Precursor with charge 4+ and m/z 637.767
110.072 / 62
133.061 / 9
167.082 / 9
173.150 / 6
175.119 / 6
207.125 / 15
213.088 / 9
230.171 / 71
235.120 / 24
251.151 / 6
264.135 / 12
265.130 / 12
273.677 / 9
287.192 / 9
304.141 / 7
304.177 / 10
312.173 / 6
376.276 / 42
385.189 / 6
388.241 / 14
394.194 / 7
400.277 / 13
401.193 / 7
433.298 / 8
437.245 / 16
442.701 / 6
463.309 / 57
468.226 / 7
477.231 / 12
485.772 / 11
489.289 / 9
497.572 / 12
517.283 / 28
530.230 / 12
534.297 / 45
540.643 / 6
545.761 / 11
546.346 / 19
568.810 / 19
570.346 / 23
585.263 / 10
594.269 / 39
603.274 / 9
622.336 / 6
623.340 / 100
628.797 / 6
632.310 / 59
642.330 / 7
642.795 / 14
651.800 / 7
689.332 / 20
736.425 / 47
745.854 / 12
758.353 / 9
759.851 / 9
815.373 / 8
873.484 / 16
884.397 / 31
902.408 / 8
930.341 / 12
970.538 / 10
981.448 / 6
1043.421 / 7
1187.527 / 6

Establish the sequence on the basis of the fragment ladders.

The precursor has m/z 637.767 and charge 4+, which gives a neutral mass of 2547.039 Da.

For the y series, read from the C-terminus and start from water plus a proton (19.018):
y1 376.276: +357.258 = K(+229.16)
y2 463.309: +87.033 = S
y3 623.340: +160.031 = C(+57.02)
y4 736.425: +113.085 = L/I
y5 873.484: +137.059 = H
y6 970.538: +97.054 = P
Last y -> MH+ (whole peptide): 1577.51 = an unassigned stretch

b series, read from the N-terminus, starting from a proton (1.007):
b1 287.192: +286.185 = G with the terminal +229.16
b2 388.241: +101.049 = T
b3 517.283: +129.042 = E
b4 632.310: +115.027 = D
b5 689.332: +57.022 = G

From b 689.332, y 970.538 and the neutral mass: 889.18 = an unassigned stretch

That gives [TMT6plex]-GTEDG[gap 889.18]PHLC[Carbamidomethyl]SK[TMT6plex]; these steps do not settle the rest. Any L could be I.

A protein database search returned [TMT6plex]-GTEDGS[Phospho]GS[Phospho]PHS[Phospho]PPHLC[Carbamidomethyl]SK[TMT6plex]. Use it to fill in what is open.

S[Phospho]GS[Phospho]PHS[Phospho]P weighs 889.181, for the gap of 889.18.
The whole peptide comes to 2547.031 Da, against 2547.039 measured.

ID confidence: 0.99
Labelled peaks: 376.276 [y1]; 463.309 [y2]; 623.340 [y3]; 312.173 [y3^2]; 736.425 [y4]; 873.484 [y5]; 437.245 [y5^2]; 970.538 [y6]; 485.772 [y6^2]; 534.297 [y7^2]; 287.192 [b1]; 388.241 [b2]; 517.283 [b3]; 632.310 [b4]; 689.332 [b5]; 568.810 [y8-98^2]; 758.353 [b6-98]; 815.373 [b7-98]; 489.289 [a3]; 207.125 [internal PH-28]; 235.120 [internal PH]; 251.151 [internal HL]; 110.072 [Imm-H]; 230.171 [tag ion]